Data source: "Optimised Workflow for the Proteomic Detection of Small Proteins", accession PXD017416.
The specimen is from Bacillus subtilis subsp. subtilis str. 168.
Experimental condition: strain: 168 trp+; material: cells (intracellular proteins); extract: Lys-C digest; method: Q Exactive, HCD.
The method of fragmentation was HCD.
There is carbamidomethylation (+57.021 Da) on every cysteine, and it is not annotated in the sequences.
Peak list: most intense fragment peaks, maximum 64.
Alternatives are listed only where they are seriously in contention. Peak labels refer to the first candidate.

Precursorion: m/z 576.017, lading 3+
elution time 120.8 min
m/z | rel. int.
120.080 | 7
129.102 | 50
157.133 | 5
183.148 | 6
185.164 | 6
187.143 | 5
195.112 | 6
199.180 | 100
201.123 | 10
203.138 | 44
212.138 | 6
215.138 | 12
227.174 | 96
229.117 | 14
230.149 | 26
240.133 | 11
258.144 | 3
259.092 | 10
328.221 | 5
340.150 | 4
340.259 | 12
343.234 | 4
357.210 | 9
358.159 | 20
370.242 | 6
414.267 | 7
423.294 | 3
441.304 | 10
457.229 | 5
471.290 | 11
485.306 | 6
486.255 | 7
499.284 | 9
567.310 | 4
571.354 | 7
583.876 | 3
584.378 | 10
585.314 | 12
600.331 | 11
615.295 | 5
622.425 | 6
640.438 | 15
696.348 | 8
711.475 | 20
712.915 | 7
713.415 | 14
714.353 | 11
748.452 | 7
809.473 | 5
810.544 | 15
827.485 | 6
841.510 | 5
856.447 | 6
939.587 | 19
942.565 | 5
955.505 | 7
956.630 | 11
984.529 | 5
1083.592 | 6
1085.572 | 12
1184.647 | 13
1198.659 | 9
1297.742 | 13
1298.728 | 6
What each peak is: 203.138 (y2); 227.174 (b2); 340.259 (b3); 441.304 (b4); 640.438 (b6); 711.475 (b7); 810.544 (b8); 939.587 (b9); 583.876 (b11(2+)); 712.915 (b13(2+)); 499.284 (y9-H2O(2+)); 423.294 (b4-H2O); 622.425 (b6-H2O); 199.180 (a2); 187.143 (int. IT-CO); 201.123 (int. VE-CO); 212.138 (int. TK-H2O); 215.138 (int. IT); 229.117 (int. VE); 230.149 (int. TK); 240.133 (int. EK-H2O); 258.144 (int. EK); 259.092 (int. EE); 328.221 (int. LIT); 340.150 (int. VEE-H2O); 343.234 (int. ITK); 357.210 (int. VEK); 358.159 (int. VEE); 370.242 (int. KAAV); 414.267 (int. ITKA); 457.229 (int. VEEV); 486.255 (int. EKVE)
Proposed peptide: LLITKAAVEKVEEVLA
Conf.: high, 99%
Mods: none | Intensity explained: 64% | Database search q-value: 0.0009 | Organism: Bacillus subtilis | Neutral mass: 1725.029 Da